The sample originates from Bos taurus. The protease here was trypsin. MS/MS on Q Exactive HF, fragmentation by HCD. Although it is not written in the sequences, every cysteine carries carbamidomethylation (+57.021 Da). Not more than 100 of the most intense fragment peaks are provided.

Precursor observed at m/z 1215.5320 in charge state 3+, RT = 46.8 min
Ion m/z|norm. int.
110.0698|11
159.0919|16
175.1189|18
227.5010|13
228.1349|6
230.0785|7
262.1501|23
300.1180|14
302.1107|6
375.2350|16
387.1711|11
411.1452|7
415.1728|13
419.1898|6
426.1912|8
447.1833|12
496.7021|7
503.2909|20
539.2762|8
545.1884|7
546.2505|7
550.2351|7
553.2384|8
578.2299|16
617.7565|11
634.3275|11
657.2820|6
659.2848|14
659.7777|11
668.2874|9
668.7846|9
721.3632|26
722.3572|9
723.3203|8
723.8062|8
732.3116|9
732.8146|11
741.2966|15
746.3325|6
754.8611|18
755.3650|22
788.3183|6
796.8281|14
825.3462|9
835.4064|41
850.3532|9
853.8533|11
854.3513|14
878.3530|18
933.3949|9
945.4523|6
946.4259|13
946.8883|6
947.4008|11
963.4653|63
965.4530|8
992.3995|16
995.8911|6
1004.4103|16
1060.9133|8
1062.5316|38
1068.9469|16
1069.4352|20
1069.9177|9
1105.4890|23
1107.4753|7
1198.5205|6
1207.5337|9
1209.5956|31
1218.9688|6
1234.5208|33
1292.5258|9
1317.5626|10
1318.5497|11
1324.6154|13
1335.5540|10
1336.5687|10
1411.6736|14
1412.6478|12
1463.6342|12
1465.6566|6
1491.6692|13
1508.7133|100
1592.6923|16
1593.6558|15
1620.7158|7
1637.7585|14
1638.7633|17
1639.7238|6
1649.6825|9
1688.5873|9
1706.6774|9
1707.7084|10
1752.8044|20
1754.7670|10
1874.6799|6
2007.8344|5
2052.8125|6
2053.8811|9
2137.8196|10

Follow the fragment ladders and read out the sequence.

With a charge of 3+, the precursor at m/z 1215.5320 amounts to 3643.574 Da as a neutral molecule.

y ladder, starting at 19.018 for water plus a proton, read from the C-terminus:
y1 175.1189: +156.1011 = R
y2 262.1501: +87.0312 = S
y3 375.2350: +113.0849 = L/I
y4 503.2909: +128.0559 = Q
y5 634.3275: +131.0366 = M
y6 721.3632: +87.0357 = S
y7 835.4064: +114.0432 = N
y8 963.4653: +128.0589 = Q
y9 1062.5316: +99.0663 = V
y10 1209.5956: +147.0640 = F
y11 1324.6154: +115.0198 = D
y13 1508.7133: +184.0979 = possibly P + S
y14 1637.7585: +129.0452 = E
y15 1752.8044: +115.0459 = D
Final y -> MH+: 1891.78 = an unread stretch

We read the b series from the N-terminus, starting from a proton (1.007):
b(n) 415.1728: +414.1655 = an unread stretch
b(n) 578.2299: +163.0571 = Y
b(n) 741.2966: +163.0667 = Y
b(n) 878.3530: +137.0564 = H
b(n) 992.3995: +114.0465 = N
b(n) 1105.4890: +113.0895 = L/I
b(n) 1234.5208: +129.0318 = E
b(n) 1335.5540: +101.0332 = T
b(n) 1649.6825: +314.1285 = possibly Q + W

The complement of y 1752.8044 lies 243.10 from b 1649.6825: possibly D + Q, or E + N, or G + W

That gives {414.1655}YYHNLET{314.1285}{243.10}DE{184.0979}DFVQNSMQLSR; these steps do not settle the rest. Leu and Ile weigh the same, so both are written L.

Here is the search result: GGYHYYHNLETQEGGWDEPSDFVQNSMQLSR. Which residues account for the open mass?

414.1655 Da is GGYH, whose residues add up to 414.165.
314.1285 Da is QEG, whose residues add up to 314.123.
243.10 Da is GW, whose residues add up to 243.101.
184.0979 Da is PS, whose residues add up to 184.085.
Whole peptide: calculated 3643.570 Da, measured 3643.574.

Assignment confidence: 99%
Marked peaks: {"y1": 175.1189, "y2": 262.1501, "y3": 375.2350, "y4": 503.2909, "y5": 634.3275, "y6": 721.3632, "y7": 835.4064, "y8": 963.4653, "y9": 1062.5316, "y10": 1209.5956, "y11": 1324.6154, "y12": 1411.6736, "y13": 1508.7133, "y13^2": 754.8611, "y14": 1637.7585, "y15": 1752.8044, "b4": 415.1728, "b5": 578.2299, "b6": 741.2966, "b7": 878.3530, "b8": 992.3995, "b8^2": 496.7021, "b9": 1105.4890, "b9^2": 553.2384, "b10": 1234.5208, "b10^2": 617.7565, "b11": 1335.5540, "b11^2": 668.2874, "b12": 1463.6342, "b12^2": 732.3116, "b13": 1592.6923, "b13^2": 796.8281, "b14": 1649.6825, "b14^2": 825.3462, "b15^2": 853.8533, "b16^2": 946.8883, "b17": 2007.8344, "b17^2": 1004.4103, "b18^2": 1068.9469, "y8-H2O": 945.4523, "y8-NH3": 946.4259, "y13-NH3": 1491.6692, "y14-NH3": 1620.7158, "b11-H2O": 1317.5626, "b11-NH3": 1318.5497, "b11-H2O^2": 659.2848, "b11-NH3^2": 659.7777, "b12-H2O^2": 723.3203, "b12-NH3^2": 723.8062, "b13-NH3^2": 788.3183, "b17-NH3^2": 995.8911, "a5": 550.2351, "int(NL)": 228.1349, "int(PSD)": 300.1180, "int(WD)": 302.1107, "int(PSDF)": 447.1833, "int(PSDFV)": 546.2505, "Imm-H": 110.0698, "Imm-W": 159.0919, "b11^2 isotope": 668.7846, "b12^2 isotope": 732.8146, "y13^2 isotope": 755.3650, "b15^2 isotope": 854.3513, "b11 isotope": 1336.5687, "y14 isotope": 1638.7633}